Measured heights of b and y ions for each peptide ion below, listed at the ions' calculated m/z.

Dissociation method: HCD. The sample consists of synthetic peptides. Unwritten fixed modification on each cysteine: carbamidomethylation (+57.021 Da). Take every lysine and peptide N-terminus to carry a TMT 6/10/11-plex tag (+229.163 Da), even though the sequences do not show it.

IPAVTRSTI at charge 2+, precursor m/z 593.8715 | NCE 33
343.25  100 [b1]
844.49  98 [y8]
434.28  10 [b6²⁺]
610.41  9 [b4]
528.32  5 [b8²⁺]
511.34  4 [b3]
233.15  3 [y2]
422.75  3 [y8²⁺]
477.80  3 [b7²⁺]
711.46  3 [b5]
577.33  2 [y5]
747.44  2 [y7]
320.18  1 [y3]
676.40  1 [y6]

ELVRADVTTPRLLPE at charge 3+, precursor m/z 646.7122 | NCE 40
457.27  100 [b6²⁺]
245.11  72 [y2]
472.30  26 [b2]
1025.60  25 [y9]
571.37  21 [b3]
607.85  20 [b9²⁺]
364.24  18 [b4²⁺]
724.44  17 [y6]
359.21  16 [b1]
926.53  15 [y8]
557.33  10 [b8²⁺]
790.46  8 [y14²⁺]
825.48  8 [y7]
790.97  6 [b12²⁺]
148.06  5 [y1]
506.80  4 [b7²⁺]
656.38  4 [b10²⁺]
1140.63  4 [y10]
1211.66  4 [y11]
358.20  3 [y3]
684.39  3 [y12²⁺]
734.43  3 [b11²⁺]
627.38  2 [y5]

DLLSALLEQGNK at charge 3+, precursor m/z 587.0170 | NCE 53
658.40  100 [b4]
458.28  79 [b2]
345.20  77 [b1]
571.37  63 [b3]
729.43  50 [b5]
547.34  31 [y3]
376.28  30 [y1]
490.32  12 [y2]
842.52  12 [b6]
675.40  6 [y4]
804.44  2 [y5]

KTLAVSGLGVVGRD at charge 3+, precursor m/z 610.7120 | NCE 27
486.34  100 [b5²⁺]
436.80  86 [b4²⁺]
401.28  77 [b3²⁺]
602.33  65 [y6]
859.46  61 [y9]
643.42  55 [b9²⁺]
529.85  54 [b6²⁺]
614.91  53 [b8²⁺]
558.36  40 [b7²⁺]
692.95  36 [b10²⁺]
772.43  31 [y8]
294.22  21 [b1²⁺]
344.74  18 [b2²⁺]
958.53  17 [y10]
1029.57  17 [y11]
742.48  13 [b11²⁺]
446.24  11 [y4]
347.17  10 [y3]